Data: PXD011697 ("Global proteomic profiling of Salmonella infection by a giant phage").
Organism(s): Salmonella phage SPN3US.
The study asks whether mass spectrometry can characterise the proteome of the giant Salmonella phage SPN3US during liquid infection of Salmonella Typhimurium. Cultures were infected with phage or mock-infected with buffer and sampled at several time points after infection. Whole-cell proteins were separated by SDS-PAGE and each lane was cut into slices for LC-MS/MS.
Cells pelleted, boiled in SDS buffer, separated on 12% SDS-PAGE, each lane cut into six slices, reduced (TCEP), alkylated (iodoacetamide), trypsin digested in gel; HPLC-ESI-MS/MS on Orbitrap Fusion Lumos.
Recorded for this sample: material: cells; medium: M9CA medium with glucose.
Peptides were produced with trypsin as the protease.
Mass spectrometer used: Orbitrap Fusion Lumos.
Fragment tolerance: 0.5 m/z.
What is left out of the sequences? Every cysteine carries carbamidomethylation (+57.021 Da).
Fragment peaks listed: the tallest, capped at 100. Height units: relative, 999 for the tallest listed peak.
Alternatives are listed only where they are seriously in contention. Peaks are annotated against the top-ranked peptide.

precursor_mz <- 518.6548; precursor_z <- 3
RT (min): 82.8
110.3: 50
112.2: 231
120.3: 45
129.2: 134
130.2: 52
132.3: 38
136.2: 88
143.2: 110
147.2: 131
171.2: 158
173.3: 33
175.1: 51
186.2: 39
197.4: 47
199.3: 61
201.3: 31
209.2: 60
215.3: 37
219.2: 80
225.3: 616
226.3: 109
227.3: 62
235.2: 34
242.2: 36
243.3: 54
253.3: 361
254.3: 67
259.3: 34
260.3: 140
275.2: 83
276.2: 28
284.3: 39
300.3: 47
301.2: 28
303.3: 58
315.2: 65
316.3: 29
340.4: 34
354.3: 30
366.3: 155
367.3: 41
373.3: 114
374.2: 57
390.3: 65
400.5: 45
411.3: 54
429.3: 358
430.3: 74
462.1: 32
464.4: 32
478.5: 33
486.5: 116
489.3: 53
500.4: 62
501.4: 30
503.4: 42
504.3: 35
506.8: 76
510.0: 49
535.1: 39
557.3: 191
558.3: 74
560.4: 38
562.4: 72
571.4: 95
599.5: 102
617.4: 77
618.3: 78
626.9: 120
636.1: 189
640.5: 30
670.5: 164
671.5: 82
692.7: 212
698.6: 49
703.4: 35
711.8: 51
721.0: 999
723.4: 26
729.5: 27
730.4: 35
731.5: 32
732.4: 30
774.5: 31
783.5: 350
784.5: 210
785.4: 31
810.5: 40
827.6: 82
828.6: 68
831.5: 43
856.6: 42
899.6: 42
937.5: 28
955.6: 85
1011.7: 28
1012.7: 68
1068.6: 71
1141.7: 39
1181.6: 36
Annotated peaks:
y1 147.2
y2 260.3
y3 373.3
y4 486.5
y5 599.5
y6 698.6
y7 827.6
y9 1012.7
y10 1141.7
y10^2 571.4
y11^2 636.1
y12^2 692.7
y13^2 721.0
b2 171.2
b3 284.3
b8 856.6
b9 955.6
b10 1068.6
y1-H2O 129.2
y2-H2O 242.2
y2-NH3 243.3
y11-H2O^2 626.9
a2 143.2
Peptide: LGLEEGKEVLILLK
Match probability: 0.99
Mods: none; Error: -0.9 ppm; Explained intensity: 35%; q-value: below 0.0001